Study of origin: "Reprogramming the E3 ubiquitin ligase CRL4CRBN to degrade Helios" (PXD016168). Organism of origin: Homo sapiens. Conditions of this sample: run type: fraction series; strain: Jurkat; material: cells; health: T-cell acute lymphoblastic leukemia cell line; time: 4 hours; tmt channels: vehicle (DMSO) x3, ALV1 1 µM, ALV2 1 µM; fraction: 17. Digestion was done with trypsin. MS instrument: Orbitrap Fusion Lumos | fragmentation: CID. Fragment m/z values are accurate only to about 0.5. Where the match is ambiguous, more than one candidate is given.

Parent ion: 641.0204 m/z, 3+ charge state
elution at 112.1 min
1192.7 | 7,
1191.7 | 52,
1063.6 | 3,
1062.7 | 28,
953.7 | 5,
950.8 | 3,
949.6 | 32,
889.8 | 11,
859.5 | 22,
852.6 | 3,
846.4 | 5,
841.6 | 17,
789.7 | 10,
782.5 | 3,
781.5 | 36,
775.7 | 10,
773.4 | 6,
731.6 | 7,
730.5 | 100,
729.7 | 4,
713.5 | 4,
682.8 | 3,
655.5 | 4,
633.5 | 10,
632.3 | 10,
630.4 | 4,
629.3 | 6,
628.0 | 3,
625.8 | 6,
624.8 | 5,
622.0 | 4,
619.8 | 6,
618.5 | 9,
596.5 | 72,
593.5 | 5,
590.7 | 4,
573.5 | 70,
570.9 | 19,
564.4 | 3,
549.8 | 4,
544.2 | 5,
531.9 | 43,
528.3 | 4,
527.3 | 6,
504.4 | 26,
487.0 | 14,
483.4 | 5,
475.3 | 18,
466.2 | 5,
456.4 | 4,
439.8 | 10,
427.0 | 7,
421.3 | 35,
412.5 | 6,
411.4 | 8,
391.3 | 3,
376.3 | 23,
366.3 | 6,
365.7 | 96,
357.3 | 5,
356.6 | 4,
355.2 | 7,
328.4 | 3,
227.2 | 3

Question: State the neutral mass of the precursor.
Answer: The m/z less the proton mass (1.00728), all multiplied by 3, is 1920.039 Da.

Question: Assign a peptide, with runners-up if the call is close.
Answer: (+229.16)-PYQYPALT(+27.99)PEQK(+229.16) - highly likely

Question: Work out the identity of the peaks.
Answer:
365.7: y(4)(2+)
376.3: y(1)
439.8: b(5)(2+)
475.3: b(6)(2+)
487.0: y(6)(2+)
504.4: y(2)
531.9: b(7)(2+)
570.9: y(8)(2+)
596.5: b(8)(2+)
618.5: b(3)
633.5: y(3)
713.5: y(4)-NH3
730.5: y(4)
731.6: y(4) 13C
781.5: b(4)
782.5: b(4) 13C
841.6: y(5)-H2O
859.5: y(5)
949.6: b(6)
950.8: b(6) 13C
1062.7: b(7)
1063.6: b(7) 13C
1191.7: b(8)
1192.7: b(8) 13C

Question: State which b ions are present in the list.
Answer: b3, b4, b5, b6, b7 and b8.

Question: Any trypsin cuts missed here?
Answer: No, none.